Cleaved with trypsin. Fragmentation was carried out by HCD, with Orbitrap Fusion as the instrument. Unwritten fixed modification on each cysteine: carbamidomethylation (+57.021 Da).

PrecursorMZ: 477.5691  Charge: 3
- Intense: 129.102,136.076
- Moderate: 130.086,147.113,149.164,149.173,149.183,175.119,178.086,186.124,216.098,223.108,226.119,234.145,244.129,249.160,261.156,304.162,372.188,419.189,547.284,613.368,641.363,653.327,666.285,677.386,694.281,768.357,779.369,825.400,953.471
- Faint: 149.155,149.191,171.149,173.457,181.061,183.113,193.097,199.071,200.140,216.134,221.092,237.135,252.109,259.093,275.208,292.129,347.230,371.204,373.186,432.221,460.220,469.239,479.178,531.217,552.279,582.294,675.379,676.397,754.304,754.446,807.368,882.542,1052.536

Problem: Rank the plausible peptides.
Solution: YSQVGKDTYQNK
Match probability: 99%

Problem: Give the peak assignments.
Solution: y1 = 147.113, y2 = 261.156, y4 = 552.279, y5 = 653.327, y6 = 768.357, y8 = 953.471, y9 = 1052.536, y1-H2O = 129.102, y1-NH3 = 130.086, y2-NH3 = 244.129, y3-H2O = 371.204, y3-NH3 = 372.188, y10-NH3++ = 582.294, b4-H2O = 460.220, a2 = 223.108, immonium Y = 136.076